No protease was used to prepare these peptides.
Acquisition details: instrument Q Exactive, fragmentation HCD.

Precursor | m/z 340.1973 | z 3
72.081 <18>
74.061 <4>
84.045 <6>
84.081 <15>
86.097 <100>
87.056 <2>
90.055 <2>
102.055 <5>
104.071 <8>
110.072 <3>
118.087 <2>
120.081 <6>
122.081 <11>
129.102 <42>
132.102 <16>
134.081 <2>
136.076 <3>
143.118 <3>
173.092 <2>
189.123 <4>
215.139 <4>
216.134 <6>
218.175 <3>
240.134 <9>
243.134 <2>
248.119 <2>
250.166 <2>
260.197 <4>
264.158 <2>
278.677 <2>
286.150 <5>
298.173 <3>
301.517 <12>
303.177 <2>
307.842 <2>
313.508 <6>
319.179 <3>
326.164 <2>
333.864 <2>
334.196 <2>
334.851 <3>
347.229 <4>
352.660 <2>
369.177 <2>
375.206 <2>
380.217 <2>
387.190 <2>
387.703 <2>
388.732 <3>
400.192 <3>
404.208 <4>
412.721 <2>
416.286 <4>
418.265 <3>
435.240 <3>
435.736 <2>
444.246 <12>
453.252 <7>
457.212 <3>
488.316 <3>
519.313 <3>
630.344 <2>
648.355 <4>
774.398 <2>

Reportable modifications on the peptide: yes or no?
Nope.

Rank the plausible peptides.
- LEKETASKL (99%)

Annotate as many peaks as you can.
74.061: immonium T, 84.045: immonium E-H2O, 84.081: immonium K-NH3, 86.097: immonium L/I, 102.055: immonium E, 132.102: y1, 173.092: int TA, 215.139: a2, 216.134: int SK, 243.134: b2, 260.197: y2, 334.196: precursor-H2O+++, 347.229: y3, 369.177: int EKE-H2O, 380.217: y7-NH3++, 387.190: int EKE, 388.732: y7++, 418.265: y4, 435.240: b8-H2O++, 435.736: b8-NH3++, 444.246: b8++, 453.252: y8++, 519.313: y5, 630.344: y6-H2O, 648.355: y6

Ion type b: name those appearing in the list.
b2 and b8.

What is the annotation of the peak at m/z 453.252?
The signal at m/z 453.252 is annotated y8++: the last 8 residues (EKETASKL), charge 2+.

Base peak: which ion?
The identity of the m/z 86.097 peak is immonium L/I: the immonium ion of leucine or isoleucine.

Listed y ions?
y1, y2, y3, y4, y5, y6, y7 and y8.